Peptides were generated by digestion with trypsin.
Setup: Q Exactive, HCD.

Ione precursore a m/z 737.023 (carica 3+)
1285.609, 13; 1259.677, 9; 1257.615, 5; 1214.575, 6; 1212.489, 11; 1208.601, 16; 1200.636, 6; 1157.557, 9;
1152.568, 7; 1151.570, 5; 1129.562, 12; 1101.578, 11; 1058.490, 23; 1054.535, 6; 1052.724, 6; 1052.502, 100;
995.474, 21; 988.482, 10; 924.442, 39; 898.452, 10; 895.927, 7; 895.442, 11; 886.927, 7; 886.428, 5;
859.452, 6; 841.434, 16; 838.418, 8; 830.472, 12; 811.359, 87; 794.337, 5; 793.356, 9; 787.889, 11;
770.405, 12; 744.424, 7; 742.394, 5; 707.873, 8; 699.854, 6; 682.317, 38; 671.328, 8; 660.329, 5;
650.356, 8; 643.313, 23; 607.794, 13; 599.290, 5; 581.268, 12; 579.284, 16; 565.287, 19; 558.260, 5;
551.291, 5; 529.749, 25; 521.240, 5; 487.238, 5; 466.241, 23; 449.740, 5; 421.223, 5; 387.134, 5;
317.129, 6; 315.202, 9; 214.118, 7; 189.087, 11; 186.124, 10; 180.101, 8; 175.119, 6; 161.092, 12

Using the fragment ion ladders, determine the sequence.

Precursor: m/z 737.023; charge: 3+; neutral mass: 2208.047 Da.

We read the y series from the C-terminus, starting from water plus a proton (19.018):
y1 175.119: +156.101 = R
y ion 466.241: +291.122 = maybe Q + Y; order not shown
y ion 581.268: +115.027 = D
y ion 682.317: +101.049 = T
y ion 811.359: +129.042 = E
y ion 924.442: +113.083 = L/I
y ion 995.474: +71.032 = A
y ion 1052.502: +57.028 = G
y ion 1151.570: +99.068 = V
y ion 1208.601: +57.031 = G
Last y -> MH+ (whole peptide): 1000.45 = a gap, not read here

The b-ion series, read from the N-terminus, with a start of 1.007 (one proton):
b ion 671.328: +670.321 = a gap, not read here
b ion 770.405: +99.077 = V
b ion 841.434: +71.029 = A
b ion 1058.490: +217.056 = maybe C(+57.02) + G; order not shown
b ion 1157.557: +99.067 = V
b ion 1214.575: +57.018 = G
b ion 1285.609: +71.034 = A

b 841.434 plus y 1208.601 differs from the neutral mass plus two protons by 160.03 = C(+57.02)

Sequence with mass gaps: [gap 670.321]VAC(cam)GVGALETD[gap 291.122]R. L stands for leucine or isoleucine, which have the same mass.

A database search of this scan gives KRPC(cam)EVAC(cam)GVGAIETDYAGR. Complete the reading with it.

670.321: KRPC(cam)E, 670.322 by calculation
291.122: YAG, 291.122 by calculation
The peptide's calculated mass is 2208.042 Da.

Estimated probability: 0.99
Assigned peaks: 175.119 = y1+, 466.241 = y4+, 581.268 = y5+, 682.317 = y6+, 811.359 = y7+, 924.442 = y8+, 995.474 = y9+, 1052.502 = y10+, 1151.570 = y11+, 1208.601 = y12+, 671.328 = b5+, 770.405 = b6+, 841.434 = b7+, 421.223 = b7++, 1058.490 = b9+, 529.749 = b9++, 1157.557 = b10+, 579.284 = b10++, 1214.575 = b11+, 607.794 = b11++, 1285.609 = b12+, 643.313 = b12++, 699.854 = b13++, 793.356 = y7-H2O+, 794.337 = y7-NH3+, 521.240 = b9-NH3++, 1129.562 = a10+, 1257.615 = a12+, 214.118 = internal-GVG, 317.129 = internal-C(cam)GV, 387.134 = internal-PC(cam)E